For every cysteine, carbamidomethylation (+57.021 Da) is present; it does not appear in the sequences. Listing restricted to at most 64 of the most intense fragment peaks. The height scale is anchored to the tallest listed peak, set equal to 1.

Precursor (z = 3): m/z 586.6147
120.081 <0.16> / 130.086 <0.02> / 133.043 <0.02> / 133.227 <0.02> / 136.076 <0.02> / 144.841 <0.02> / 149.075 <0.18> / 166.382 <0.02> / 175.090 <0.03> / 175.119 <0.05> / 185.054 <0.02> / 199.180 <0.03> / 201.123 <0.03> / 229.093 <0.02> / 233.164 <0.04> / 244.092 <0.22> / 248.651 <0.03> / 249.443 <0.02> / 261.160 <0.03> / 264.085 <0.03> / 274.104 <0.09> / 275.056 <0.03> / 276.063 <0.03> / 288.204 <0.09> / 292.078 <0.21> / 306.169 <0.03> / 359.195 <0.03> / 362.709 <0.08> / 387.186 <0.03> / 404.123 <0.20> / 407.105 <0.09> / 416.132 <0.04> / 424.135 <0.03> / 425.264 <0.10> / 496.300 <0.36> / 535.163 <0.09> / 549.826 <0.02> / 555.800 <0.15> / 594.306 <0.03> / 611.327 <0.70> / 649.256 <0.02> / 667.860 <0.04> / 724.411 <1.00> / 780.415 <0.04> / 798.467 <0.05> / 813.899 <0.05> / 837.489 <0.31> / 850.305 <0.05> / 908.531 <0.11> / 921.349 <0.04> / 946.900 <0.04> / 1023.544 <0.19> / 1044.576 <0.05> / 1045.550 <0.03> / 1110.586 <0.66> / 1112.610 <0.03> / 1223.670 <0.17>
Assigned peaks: y6 at 724.411; y5 at 611.327; y10 at 1110.586; y4 at 496.300; y7 at 837.489; int(DQ) at 244.092; b2 at 292.078; int(CDQ) at 404.123; y9 at 1023.544; y11 at 1223.670; y10(2+) at 555.800; y8 at 908.531; y3 at 425.264; y2 at 288.204; int(SDA) at 274.104; b4 at 535.163; b3 at 407.105; y6(2+) at 362.709; b7 at 850.305; y1 at 175.119; y14(2+) at 813.899; b8 at 921.349; y12-NH3(2+) at 667.860; y5(2+) at 306.169; y5-NH3 at 594.306; y4(2+) at 248.651; int(IS) at 201.123; int(CD) at 276.063; a2 at 264.085; int(ISDA) at 387.186; immonium C(cam) at 133.043
Leading candidate: MCDQISDAILDAHLR
Certainty: very high, 99%
Next best: none
Molecular formula: C72H120N22O25S2
Error: -0.8 ppm
Matched intensity: 84%
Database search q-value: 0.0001

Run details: Species in the dataset: Spodoptera frugiperda and Trichoplusia ni. Experimental condition: strain: High Five; material: cells; extract: tryptic peptides, high pH reversed-phase prefractionated; method: MaxQuant Andromeda peak list, HCD FTMS. Proteins were cut into peptides with trypsin. Charge deconvolution was applied to those fragments whose charge was readable.